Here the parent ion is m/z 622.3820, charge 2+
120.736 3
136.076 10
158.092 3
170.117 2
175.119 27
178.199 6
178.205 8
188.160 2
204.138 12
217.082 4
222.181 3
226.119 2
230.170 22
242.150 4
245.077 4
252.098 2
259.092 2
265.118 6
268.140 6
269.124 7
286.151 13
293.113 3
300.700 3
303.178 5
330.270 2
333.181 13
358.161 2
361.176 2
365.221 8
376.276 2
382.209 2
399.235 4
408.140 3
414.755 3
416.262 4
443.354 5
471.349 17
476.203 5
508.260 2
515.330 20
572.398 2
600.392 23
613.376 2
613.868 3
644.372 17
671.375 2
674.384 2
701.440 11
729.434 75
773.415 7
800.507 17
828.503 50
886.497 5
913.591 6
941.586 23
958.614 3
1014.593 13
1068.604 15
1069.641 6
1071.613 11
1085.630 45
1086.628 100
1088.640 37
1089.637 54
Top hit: K[+229.1629]IEEVIQR
Certainty: 0.90
Next best: none found
Modified residues: a TMT 6/10/11-plex tag on K1 | Formula: C52[13C]4H99N14[15N]O16 | Calculated mass: 1242.7499 Da | Precursor error: -0.3 ppm | Protein: Aldehyde dehydrogenase X, mitochondrial (Aldh1b1, Q9CZS1) | Residues: 431-438 | Organism: Mus musculus | Precursor neutral mass: 1242.749 Da
Interpreted peaks:
120.736 3 none
136.076 10 none
158.092 3 y1-NH3
170.117 2 none
175.119 27 y1
178.199 6 none
178.205 8 none
188.160 2 none
204.138 12 none
217.082 4 none
222.181 3 none
226.119 2 none
230.170 22 cleaved tag
242.150 4 IQ internal
245.077 4 none
252.098 2 none
259.092 2 EE internal
265.118 6 none
268.140 6 none
269.124 7 none
286.151 13 y2-NH3
293.113 3 none
300.700 3 none
303.178 5 y2
330.270 2 a1
333.181 13 none
358.161 2 EEV internal
361.176 2 none
365.221 8 b4^2
376.276 2 none
382.209 2 none
399.235 4 y3-NH3
408.140 3 none
414.755 3 b5^2
416.262 4 y3
443.354 5 a2
471.349 17 b2
476.203 5 none
508.260 2 none
515.330 20 y4
572.398 2 a3
600.392 23 b3
613.376 2 p-H2O^2
613.868 3 p-NH3^2
644.372 17 y5
671.375 2 none
674.384 2 none
701.440 11 a4
729.434 75 b4
773.415 7 y6
800.507 17 a5
828.503 50 b5
886.497 5 y7
913.591 6 a6
941.586 23 b6
958.614 3 none
1014.593 13 none
1068.604 15 none
1069.641 6 b7
1071.613 11 none
1085.630 45 none
1086.628 100 none
1088.640 37 none
1089.637 54 none

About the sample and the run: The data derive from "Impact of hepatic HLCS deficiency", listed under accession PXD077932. The sample was obtained from Mus musculus. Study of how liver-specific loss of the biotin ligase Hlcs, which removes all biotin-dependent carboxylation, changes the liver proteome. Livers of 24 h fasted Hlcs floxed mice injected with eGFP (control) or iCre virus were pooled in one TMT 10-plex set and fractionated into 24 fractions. The sample: run type: fraction series; material: liver; genotype: Hlcs floxed; time: 24 h fasted; tmt mix: eGFP-injected control and iCre-injected Hlcs liver knockout; fraction: 18. The proteins had been digested by trypsin. Setup: Orbitrap Fusion Lumos, HCD.